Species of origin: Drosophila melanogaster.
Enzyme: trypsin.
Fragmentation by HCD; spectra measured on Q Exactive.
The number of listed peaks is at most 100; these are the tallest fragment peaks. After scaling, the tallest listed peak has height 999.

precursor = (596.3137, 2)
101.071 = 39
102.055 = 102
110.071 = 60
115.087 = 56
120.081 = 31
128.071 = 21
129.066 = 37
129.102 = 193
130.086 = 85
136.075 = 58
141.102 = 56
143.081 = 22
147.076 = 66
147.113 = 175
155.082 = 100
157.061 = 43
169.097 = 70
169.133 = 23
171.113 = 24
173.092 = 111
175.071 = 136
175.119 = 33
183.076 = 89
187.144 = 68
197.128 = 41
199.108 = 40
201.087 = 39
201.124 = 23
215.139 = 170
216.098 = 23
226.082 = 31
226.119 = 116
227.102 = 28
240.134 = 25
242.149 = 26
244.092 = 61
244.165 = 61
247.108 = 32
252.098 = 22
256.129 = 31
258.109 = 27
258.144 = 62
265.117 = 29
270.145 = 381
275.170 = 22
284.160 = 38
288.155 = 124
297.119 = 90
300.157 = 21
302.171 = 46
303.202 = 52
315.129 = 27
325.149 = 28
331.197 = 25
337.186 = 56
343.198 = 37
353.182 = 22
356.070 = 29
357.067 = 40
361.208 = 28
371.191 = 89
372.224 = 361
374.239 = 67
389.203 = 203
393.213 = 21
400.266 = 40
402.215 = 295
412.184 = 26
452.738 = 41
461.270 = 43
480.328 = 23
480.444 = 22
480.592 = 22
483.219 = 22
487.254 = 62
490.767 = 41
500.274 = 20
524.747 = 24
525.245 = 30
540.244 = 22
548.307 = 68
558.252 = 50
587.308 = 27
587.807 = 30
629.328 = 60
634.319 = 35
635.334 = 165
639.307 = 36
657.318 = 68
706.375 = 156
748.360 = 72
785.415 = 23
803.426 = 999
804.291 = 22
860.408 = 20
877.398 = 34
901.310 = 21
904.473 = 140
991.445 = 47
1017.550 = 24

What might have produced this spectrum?
SSLTPASSSAGVK
Certainty: 99%

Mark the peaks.
101.071,internal AG-28
129.066,internal AG
129.102,y1-18
130.086,y1-17
141.102,internal PA-28
147.076,a2
147.113,y1
157.061,b2-18
169.097,internal PA
171.113,internal TP-28
175.071,b2
187.144,internal LT-28
197.128,internal LT-18
199.108,internal TP
201.124,internal SL
215.139,internal LT
216.098,internal SAG
256.129,internal PAS
270.145,b3-18
284.160,internal SLT-18
288.155,b3
302.171,internal SLT
303.202,y3
361.208,a4
371.191,b4-18
374.239,y4
389.203,b4
393.213,y9-18(2+)
402.215,y9(2+)
452.738,y10(2+)
461.270,y5
500.274,y11-18(2+)
548.307,y6
587.308,prec-18(2+)
587.807,prec-18(2+)+i
635.334,y7
706.375,y8
785.415,y9-18
803.426,y9
904.473,y10
1017.550,y11

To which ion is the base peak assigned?
The peak at m/z 803.426 is the ion y9, which here means the last 9 residues (PASSSAGVK), charge 1+.